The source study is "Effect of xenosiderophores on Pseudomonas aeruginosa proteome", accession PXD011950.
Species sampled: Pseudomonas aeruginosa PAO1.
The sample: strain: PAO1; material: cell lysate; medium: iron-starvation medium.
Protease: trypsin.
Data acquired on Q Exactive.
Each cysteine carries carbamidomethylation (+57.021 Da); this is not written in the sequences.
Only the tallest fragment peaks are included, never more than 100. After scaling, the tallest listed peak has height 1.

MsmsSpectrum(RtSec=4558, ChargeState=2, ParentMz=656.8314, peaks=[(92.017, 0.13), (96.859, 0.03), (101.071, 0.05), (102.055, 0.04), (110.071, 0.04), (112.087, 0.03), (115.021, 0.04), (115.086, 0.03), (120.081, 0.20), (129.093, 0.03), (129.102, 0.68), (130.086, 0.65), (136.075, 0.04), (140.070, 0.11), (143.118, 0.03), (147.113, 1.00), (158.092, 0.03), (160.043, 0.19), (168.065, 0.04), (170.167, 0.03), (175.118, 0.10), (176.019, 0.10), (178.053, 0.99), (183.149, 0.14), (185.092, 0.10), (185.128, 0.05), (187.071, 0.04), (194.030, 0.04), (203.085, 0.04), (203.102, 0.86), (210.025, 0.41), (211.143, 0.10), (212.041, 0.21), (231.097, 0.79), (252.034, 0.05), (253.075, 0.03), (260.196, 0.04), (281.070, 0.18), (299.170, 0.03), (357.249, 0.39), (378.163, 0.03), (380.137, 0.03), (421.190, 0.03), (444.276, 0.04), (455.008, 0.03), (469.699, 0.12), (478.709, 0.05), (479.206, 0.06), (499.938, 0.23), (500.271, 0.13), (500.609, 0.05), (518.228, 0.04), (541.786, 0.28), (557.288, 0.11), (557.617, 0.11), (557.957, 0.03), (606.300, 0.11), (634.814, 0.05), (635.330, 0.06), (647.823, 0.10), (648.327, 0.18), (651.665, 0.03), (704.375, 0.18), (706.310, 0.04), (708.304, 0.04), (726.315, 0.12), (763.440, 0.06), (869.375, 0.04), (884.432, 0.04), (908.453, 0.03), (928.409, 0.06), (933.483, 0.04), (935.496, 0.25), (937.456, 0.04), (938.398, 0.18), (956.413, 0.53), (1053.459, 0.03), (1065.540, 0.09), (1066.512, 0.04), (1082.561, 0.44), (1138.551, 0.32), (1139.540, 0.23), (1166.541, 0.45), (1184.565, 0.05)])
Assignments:
- y1, 147.113
- y2, 260.196
- y3, 357.249
- y4, 444.276
- y6, 763.440
- y8, 935.496
- y9, 1082.561
- y9++, 541.786
- y10++, 606.300
- b2, 231.097
- b3, 378.163
- b6, 706.310
- b7, 869.375
- b8, 956.413
- b8++, 478.709
- b9, 1053.459
- b10, 1166.541
- y1-H2O, 129.102
- y1-NH3, 130.086
- y9-NH3, 1065.540
- b8-H2O, 938.398
- b8-H2O++, 469.699
- b9-H2O++, 518.228
- a2, 203.102
- a8, 928.409
- a10, 1138.551
- p-H2O++, 647.823
- int. PL-CO, 183.149
- int. SP, 185.092
- int. PL, 211.143
- immonium E, 102.055
- immonium R-NH3, 112.087
- immonium F, 120.081
- immonium Y, 136.075
- b8++ M+1, 479.206
Ranking:
- TEFGDRYSPLK	0.99
Modifications: none
Elemental formula: C59H89N15O19
Theoretical neutral mass: 1311.6459 Da
Mass error: +1.8 ppm
Explained intensity: 63%
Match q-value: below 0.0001
Protein match: Glucose dehydrogenase (gcd, Q9I1I5)
Protein positions: 176-186
Protein's organism: Pseudomonas aeruginosa
Order not fixed by the main ion series: G4-D5